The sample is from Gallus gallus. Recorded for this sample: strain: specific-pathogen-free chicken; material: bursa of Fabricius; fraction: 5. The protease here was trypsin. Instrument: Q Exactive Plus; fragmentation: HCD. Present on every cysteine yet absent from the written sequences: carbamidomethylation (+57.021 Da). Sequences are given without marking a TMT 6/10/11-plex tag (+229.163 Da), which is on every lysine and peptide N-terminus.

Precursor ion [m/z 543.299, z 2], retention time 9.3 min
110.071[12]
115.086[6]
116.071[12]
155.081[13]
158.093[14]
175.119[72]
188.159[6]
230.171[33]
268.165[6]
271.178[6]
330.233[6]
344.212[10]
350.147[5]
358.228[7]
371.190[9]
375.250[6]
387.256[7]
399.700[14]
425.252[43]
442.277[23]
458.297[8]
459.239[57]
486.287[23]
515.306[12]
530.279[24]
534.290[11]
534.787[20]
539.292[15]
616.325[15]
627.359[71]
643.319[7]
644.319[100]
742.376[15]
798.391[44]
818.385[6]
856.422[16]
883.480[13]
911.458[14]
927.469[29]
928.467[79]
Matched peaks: y1 +R at 175.119; y4 +PGI at 442.277; y6 +AN at 627.359; y7 +D at 742.376; b1 +N at 344.212; b2 +D at 459.239; b3 +A at 530.279; b4 +N at 644.319; b6 +PG at 798.391; y1-NH3 at 158.093; y2-NH3 at 271.178; y4-NH3 at 425.252; y5-NH3 at 539.292; a4 at 616.325; parent-H2O²⁺ at 534.290; parent-NH3²⁺ at 534.787; internal PG at 155.081; internal PGI at 268.165; whole tag at 230.171
Candidates:
  NDANPGIR (firm)
Chemical formula: C42[13C]4H77N14[15N]O15
Theoretical neutral mass: 1084.5828 Da
Matched intensity: 67%
Bond coverage: 6 of 7
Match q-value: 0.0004
From protein: Ankyrin repeat domain 28 (ANKRD28, A0A8V0X8B8)
Organism: Gallus gallus
Neutral mass: 1084.583 Da
Residues whose order the peaks leave open: P5-G6